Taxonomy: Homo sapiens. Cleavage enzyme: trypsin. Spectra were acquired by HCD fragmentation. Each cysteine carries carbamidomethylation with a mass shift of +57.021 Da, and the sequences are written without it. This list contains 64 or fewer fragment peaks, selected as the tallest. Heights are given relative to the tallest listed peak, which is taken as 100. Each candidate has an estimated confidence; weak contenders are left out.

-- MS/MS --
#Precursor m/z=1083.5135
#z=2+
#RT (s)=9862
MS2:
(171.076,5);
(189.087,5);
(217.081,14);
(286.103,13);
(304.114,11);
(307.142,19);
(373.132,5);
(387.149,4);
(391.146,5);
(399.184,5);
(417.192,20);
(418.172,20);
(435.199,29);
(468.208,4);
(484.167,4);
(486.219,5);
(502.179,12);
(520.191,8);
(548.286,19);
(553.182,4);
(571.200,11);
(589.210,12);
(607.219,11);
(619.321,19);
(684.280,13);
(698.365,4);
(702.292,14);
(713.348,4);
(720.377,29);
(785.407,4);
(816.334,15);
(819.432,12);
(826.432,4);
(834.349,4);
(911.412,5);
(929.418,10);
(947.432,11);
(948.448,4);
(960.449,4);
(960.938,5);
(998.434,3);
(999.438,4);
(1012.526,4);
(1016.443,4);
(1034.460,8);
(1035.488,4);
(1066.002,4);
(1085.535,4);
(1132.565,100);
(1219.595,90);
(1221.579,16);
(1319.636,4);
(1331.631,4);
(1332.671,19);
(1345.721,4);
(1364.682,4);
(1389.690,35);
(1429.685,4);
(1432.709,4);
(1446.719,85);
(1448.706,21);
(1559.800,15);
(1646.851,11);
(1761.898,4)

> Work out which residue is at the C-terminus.
K (lysine).

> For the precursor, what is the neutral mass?
The expression (m/z − 1.00728) × 2 evaluates to 2165.012 Da.

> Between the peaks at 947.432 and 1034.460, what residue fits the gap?
The spacing of 87.028 matches serine (S), whose residue mass is 87.032.

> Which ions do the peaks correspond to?
m/z 307.142: y2 +CK
m/z 435.199: y3 +Q
m/z 548.286: y4 +I
m/z 619.321: y5 +A
m/z 720.377: y6 +T
m/z 819.432: y7 +V
m/z 1132.565: y10 +PSE
m/z 1219.595: y11 +S
m/z 1332.671: y12 +L
m/z 1389.690: y13 +G
m/z 1446.719: y14 +G
m/z 1559.800: y15 +L
m/z 1646.851: y16 +S
m/z 1761.898: y17 +D
m/z 217.081: b2 +SE
m/z 304.114: b3 +S
m/z 520.191: b5 +TD
m/z 607.219: b6 +S
m/z 834.349: b9 +LGG
m/z 947.432: b10 +L
m/z 1034.460: b11 +S
m/z 417.192: y3-H2O
m/z 418.172: y3-NH3
m/z 1429.685: y14-NH3
m/z 286.103: b3-H2O
m/z 387.149: b4-H2O
m/z 502.179: b5-H2O
m/z 589.210: b6-H2O
m/z 702.292: b7-H2O
m/z 816.334: b9-H2O
m/z 929.418: b10-H2O
m/z 1016.443: b11-H2O
m/z 189.087: a2
m/z 391.146: int STDS

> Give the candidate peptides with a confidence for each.
SESTDSLGGLSPSEVTAIQCK [0.99]

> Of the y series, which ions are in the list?
y2, y3, y4, y5, y6, y7, y10, y11, y12, y13, y14, y15, y16 and y17.